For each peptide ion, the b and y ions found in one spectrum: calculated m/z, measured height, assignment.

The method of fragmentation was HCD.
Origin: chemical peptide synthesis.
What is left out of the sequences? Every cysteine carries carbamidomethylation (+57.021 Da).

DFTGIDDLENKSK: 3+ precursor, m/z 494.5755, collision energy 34
147.113 100 y1
234.145 17 y2
263.103 16 b2
303.166 2 y5^2
359.708 2 y6^2
362.240 3 y3
417.222 3 y7^2
474.735 7 y8^2
476.283 25 y4
531.277 6 y9^2
559.788 18 y10^2
605.325 10 y5
610.312 22 y11^2
718.409 8 y6
833.436 6 y7
948.463 15 y8

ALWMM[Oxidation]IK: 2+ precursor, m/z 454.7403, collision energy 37
147.113 100 y1
185.128 37 b2
260.197 55 y2
407.232 20 y3
538.273 58 y4
724.352 46 y5

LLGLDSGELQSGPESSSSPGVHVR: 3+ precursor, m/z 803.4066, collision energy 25
175.119 7 y1
206.127 2 y3^2
227.175 60 b2
274.187 5 y2
284.197 46 b3
332.698 16 y6^2
376.214 5 y7^2
397.281 11 b4
411.246 15 y3
419.730 2 y8^2
463.246 2 y9^2
506.762 6 y10^2
510.315 1 y4
512.308 13 b5
567.336 3 y5
599.340 3 b6
619.810 20 y12^2
648.321 15 y13^2
656.361 2 b7
664.389 39 y6
691.837 21 y14^2
751.421 14 y7
755.866 11 y15^2
785.404 11 b8
812.408 14 y16^2
838.453 16 y8
876.929 5 y17^2
898.488 6 b9
905.440 17 y18^2
925.485 13 y9
948.956 28 y19^2
1006.469 54 y20^2
1012.517 11 y10
1026.547 6 b10
1063.011 10 y21^2
1068.016 1 b22^2
1091.522 100 y22^2
1113.579 3 b11
1141.560 2 y11
1148.064 7 y23^2
1170.600 5 b12
1238.612 6 y12
1295.634 6 y13
1382.666 7 y14
1396.695 1 b14
1510.724 1 y15

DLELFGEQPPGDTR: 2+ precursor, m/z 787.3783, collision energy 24
229.118 15 b2
276.167 11 y2
358.161 29 b3
471.245 17 b4
545.268 7 y5
552.259 5 y10^2
618.313 11 b5
642.321 100 y6
675.335 7 b6
770.379 22 y7
804.377 15 b7
899.422 10 y8
932.436 14 b8
956.443 48 y9
1029.489 7 b9
1103.512 43 y10
1216.596 11 y11

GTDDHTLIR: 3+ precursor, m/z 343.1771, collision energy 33
159.076 11 b2
175.119 86 y1
288.203 37 y2
320.200 27 y5^2
377.714 9 y6^2
401.287 46 y3
427.206 2 b8^2
435.227 20 y7^2
502.335 100 y4
639.394 14 y5
754.421 2 y6

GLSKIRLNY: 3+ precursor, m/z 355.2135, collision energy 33
171.113 43 b2
182.081 45 y1
258.145 5 b3
296.124 4 y2
328.216 28 b6^2
384.758 6 b7^2
403.748 4 y6^2
441.780 9 b8^2
447.264 7 y7^2
565.309 23 y4
655.425 7 b6
678.393 100 y5
806.488 4 y6

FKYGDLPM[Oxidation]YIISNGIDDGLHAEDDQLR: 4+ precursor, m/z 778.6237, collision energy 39
175.119 67 y1
276.171 28 b2
288.203 14 y2
411.213 25 b7^2
416.262 78 y3
439.234 11 b3
484.731 15 b8^2
492.231 61 y8^2
496.255 5 b4
531.289 59 y4
566.263 7 b9^2
577.283 32 y10^2
611.282 15 b5
623.298 4 y17^3
634.797 16 y11^2
646.315 30 y5
692.310 23 y12^2
724.366 40 b6
775.358 48 y6
777.363 23 y14^2
834.385 10 y15^2
834.404 10 y22^3
846.395 100 y7
877.901 18 y16^2
922.450 5 b16^2
934.443 8 y17^2
968.455 24 b8
983.454 81 y8
1096.538 7 y9
1131.518 15 b9
1153.560 31 y10
1244.602 6 b10
1268.587 16 y11
1383.614 28 y12

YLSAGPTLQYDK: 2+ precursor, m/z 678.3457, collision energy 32
147.113 19 y1
262.140 9 y2
277.155 48 b2
364.187 19 b3
425.203 14 y3
432.727 14 y7^2
461.237 9 y8^2
553.262 17 y4
589.298 3 b6
666.346 14 y5
767.393 5 y6
864.446 39 y7
921.468 77 y8
992.505 26 y9
1079.537 100 y10
1192.621 5 y11